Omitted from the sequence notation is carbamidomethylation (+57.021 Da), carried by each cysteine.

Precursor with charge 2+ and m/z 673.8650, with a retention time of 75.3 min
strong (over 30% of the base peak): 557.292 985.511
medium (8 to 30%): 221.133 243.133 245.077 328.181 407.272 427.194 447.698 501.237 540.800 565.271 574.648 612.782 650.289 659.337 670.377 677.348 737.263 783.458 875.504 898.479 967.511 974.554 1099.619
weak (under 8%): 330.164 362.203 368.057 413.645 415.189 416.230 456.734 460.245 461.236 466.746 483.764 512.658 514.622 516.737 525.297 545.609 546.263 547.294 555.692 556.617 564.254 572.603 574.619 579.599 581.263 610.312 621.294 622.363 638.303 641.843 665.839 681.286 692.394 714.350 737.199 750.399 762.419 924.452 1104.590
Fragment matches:
mz,ion
460.25,y4
557.29,y5 +P
670.38,y6 +L
783.46,y7 +L
898.48,y8 +D
985.51,y9 +S
362.20,b3 +TFI
677.35,b6 +SDL
967.51,y9-H2O
540.80,y10-H2O^2+
546.26,b5-H2O
659.34,b6-H2O
221.13,a2
Best candidate: TFISDLLPPTDK
Assignment confidence: high, 99%
Mods: none; Calculated monoisotopic mass: 1345.7129 Da; Mass error: +1.9 ppm; Intensity explained: 42%; Cleavages seen: 6 of 11; Precursor neutral mass: 1345.715 Da; Residues the ladder does not order: T1-I3, P9-K12

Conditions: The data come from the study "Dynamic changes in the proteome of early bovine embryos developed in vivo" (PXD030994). Organism: Bos taurus. Digestion of the proteins employed trypsin. The instrument was timsTOF Pro.